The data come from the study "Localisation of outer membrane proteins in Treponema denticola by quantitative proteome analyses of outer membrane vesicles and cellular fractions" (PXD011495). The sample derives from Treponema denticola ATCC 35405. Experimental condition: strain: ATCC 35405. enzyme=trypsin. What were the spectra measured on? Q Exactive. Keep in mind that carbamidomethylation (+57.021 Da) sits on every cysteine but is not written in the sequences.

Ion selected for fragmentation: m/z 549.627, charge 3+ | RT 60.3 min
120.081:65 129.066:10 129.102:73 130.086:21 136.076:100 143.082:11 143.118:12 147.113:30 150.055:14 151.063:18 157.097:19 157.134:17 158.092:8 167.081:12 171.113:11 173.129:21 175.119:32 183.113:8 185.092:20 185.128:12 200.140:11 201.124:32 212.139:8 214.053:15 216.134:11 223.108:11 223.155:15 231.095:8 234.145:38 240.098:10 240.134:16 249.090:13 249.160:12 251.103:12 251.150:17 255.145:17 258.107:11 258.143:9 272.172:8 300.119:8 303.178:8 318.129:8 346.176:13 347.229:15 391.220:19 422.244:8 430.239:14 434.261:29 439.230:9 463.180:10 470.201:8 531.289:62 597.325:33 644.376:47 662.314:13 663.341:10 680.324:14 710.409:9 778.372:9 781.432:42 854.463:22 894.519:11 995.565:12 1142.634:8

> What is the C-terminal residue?
Lysine, i.e. K.

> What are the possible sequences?
AKTESYIGSLYSLSK (99%)

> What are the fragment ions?
129.102 (y1-H2O) | 130.086 (y1-NH3) | 136.076 (imm(Y)) | 147.113 (y1) | 183.113 (b2-NH3) | 200.140 (b2) | 216.134 (y2-H2O) | 234.145 (y2) | 240.134 (int(IGS-H2O)) | 258.143 (int(IGS)) | 300.119 (int(TES-H2O)) | 318.129 (int(TES)) | 347.229 (y3) | 434.261 (y4) | 597.325 (y5) | 662.314 (b6-H2O) | 680.324 (b6) | 710.409 (y6) | 854.463 (y8)

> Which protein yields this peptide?
Long-chain-fatty-acid--CoA ligase, putative (TDE_0942, Q73P57), residues 143 to 157.

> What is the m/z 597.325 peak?
The annotation at m/z 597.325 is y5, which stands for the last 5 residues (YSLSK), charge 1+.

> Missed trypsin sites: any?
Yes, 1: after K2.

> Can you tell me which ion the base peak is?
m/z 136.076 represents imm(Y), namely the immonium ion of tyrosine.